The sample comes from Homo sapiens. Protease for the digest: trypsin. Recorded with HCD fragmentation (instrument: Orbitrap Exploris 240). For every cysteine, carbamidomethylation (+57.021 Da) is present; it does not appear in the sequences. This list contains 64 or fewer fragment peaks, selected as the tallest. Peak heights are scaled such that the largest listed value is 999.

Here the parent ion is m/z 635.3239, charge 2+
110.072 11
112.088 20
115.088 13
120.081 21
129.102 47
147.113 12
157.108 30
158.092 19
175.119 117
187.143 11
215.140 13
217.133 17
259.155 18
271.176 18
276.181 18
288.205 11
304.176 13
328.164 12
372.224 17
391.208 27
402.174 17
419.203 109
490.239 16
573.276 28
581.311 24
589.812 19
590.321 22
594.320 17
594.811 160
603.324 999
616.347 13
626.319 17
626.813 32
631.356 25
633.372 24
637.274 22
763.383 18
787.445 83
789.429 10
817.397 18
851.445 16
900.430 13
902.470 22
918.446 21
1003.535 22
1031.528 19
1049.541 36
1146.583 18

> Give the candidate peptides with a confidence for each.
1) RFDAM(ox)PFTLR | very strong

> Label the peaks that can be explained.
603.324: parent-CH4SO^2+
175.119: y(1)
419.203: b(3)
787.445: y(7)-CH4SO
1049.541: y(9)-CH4SO
626.813: parent-NH3^2+
157.108: y(1)-H2O
573.276: b(5)-CH4SO
391.208: a(3)
633.372: y(5)
637.274: b(5)
902.470: y(8)-CH4SO
120.081: imm(F)
918.446: b(8)-CH4SO
112.088: imm(R-NH3)
158.092: y(1)-NH3
1031.528: b(9)-CH4SO
763.383: y(6)-NH3
817.397: b(7)-CH4SO
276.181: a(2)
271.176: y(2)-NH3
402.174: b(3)-NH3
372.224: y(3)-NH3
626.319: parent-H2O^2+
490.239: b(4)
851.445: y(7)
616.347: y(5)-NH3
304.176: b(2)
288.205: y(2)